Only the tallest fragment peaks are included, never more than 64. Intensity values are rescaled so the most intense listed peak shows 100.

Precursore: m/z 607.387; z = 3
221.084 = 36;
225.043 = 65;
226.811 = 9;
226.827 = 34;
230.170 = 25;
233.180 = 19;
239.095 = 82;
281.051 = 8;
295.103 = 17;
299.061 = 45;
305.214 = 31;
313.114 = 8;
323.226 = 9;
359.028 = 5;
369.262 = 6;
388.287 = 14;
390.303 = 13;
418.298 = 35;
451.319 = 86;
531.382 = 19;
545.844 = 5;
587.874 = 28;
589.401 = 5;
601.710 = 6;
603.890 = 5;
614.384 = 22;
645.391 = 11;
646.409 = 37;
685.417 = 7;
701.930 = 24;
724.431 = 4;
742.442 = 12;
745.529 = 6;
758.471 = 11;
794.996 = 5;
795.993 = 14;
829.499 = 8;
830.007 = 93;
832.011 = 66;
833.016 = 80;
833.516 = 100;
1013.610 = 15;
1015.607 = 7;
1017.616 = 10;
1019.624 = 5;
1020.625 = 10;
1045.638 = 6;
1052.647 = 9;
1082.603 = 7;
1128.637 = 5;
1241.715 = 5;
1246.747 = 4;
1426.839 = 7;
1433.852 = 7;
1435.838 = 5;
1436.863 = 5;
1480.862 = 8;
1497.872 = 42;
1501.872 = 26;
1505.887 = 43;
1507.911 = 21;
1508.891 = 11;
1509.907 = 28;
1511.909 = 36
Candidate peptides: {"(+304.21)-IIDK(+304.21)QYK(+304.21)": "99%"}
Intensity explained: 24%; Cleavages seen: 6 of 6; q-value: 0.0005; Protein match: Uncharacterized protein (Bd2927, Q6MJ56); Protein positions: 304-310; Taxon: Bdellovibrio bacteriovorus; Precursor neutral mass: 1819.139 Da; Stretches of unproven order: none
Labelled peaks: [(451.32, "y1"), (614.38, "y2"), (742.44, "y3"), (587.87, "y4^2+"), (645.39, "y5^2+"), (701.93, "y6^2+"), (418.30, "b1"), (531.38, "b2"), (646.41, "b3"), (603.89, "b5^2+"), (685.42, "b6^2+"), (724.43, "y3-18"), (390.30, "a1"), (601.71, "precursor-17^3+"), (305.21, "cleaved tag")]

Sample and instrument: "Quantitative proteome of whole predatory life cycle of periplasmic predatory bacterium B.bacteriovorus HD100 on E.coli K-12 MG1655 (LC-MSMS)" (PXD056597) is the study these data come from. The specimen is from Bdellovibrio bacteriovorus HD100. Recorded for this sample: strain: HD100 and K-12 MG1655; material: cell pellet; genotype: wild type; medium: Ca/HEPES buffer. Digestion was done with trypsin. Spectrometer: Orbitrap Fusion Lumos.